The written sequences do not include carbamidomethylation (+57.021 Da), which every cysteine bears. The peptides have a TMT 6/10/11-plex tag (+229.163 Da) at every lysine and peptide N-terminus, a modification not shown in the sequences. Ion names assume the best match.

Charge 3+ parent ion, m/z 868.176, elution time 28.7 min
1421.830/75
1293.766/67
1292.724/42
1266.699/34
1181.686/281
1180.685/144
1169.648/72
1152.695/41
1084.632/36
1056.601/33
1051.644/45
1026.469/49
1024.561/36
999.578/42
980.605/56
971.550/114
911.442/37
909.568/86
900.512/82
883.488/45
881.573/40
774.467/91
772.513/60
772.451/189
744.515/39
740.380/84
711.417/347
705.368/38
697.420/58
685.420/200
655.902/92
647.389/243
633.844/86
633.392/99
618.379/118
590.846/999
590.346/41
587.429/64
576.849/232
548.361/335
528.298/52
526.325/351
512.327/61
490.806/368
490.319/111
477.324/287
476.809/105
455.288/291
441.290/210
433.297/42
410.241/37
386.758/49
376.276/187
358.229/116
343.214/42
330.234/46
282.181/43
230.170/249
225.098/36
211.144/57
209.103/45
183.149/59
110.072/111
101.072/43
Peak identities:
b7++ 590.846
b5++ 490.806
b6++ 526.325
b9++ 711.417
y3 548.361
b4++ 455.288
y2 477.324
y9 1181.686
tag ion 230.170
b8++ 647.389
y4 685.420
y5 772.451
y1 376.276
b7 1180.685
y7 971.550
H immonium 110.072
b4 909.568
y6 900.512
b9 1421.830
b8 1293.766
b1 587.429
b3 772.513
int. PL-CO 183.149
int. PL 211.144
b5 980.605
b3++ 386.758
b6 1051.644
int. HA 209.103
y6-NH3 883.488
int. PLA 282.181
Q immonium 101.072
y10-NH3 1292.724
y4++ 343.214
a7 1152.695
a4 881.573
a3 744.515
int. QPLA 410.241
y8 1084.632
int. SH 225.098
Top candidate: KGQHAAEIQPLAQSHATK - 99%
Share of listed intensity explained: 75% | Cleavages seen: 16 of 17 | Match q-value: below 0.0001 | Source protein: Myoglobin (Mb, P04247) | Location: 80-97 | Organism: Mus musculus | Observed mass: 2601.506 Da | Stretches of unproven order: G2-Q3

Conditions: The sample was prepared from Mus musculus. Sample conditions: material: skeletal muscle. Enzyme: trypsin. Instrument = Q Exactive HF.